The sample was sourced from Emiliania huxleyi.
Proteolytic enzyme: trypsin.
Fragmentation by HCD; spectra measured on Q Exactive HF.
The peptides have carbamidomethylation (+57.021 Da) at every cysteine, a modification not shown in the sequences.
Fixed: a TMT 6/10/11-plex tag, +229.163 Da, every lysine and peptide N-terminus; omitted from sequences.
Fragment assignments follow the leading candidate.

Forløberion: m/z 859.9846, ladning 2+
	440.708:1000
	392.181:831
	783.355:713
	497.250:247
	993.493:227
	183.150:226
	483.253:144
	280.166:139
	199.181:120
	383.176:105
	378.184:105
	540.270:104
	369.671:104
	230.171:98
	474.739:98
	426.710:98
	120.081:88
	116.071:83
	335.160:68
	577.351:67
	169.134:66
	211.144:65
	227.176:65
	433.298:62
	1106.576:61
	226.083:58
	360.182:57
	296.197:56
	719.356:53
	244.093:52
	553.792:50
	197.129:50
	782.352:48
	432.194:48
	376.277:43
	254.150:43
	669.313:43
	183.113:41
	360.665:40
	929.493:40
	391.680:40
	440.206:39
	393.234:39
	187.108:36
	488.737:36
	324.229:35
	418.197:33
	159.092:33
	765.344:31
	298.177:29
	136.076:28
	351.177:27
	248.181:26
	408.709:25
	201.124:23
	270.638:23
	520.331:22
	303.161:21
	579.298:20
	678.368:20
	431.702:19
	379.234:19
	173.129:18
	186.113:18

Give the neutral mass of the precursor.
1717.955 Da, i.e. (m/z − 1.00728) × 2.

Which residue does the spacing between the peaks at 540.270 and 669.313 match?
Measured gap 129.043 versus residue mass 129.043: a match to glutamate (E).

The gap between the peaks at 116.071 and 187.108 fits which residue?
Measured gap 71.037 versus residue mass 71.037: a match to alanine (A).

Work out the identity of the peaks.
116.07 → y(1)
187.11 → y(2)
393.23 → b(1)
540.27 → b(2)
669.31 → b(3)
783.36 → b(4)
993.49 → b(6)
1106.58 → b(7)
719.36 → b(4)-CH4SO
765.34 → b(4)-H2O
929.49 → b(6)-CH4SO
324.23 → internal PLL
136.08 → imm. Y
230.17 → tag ion

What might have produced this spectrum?
YM(ox)ENPLLLLLSAP 99%

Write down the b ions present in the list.
b1, b2, b3, b4, b6 and b7.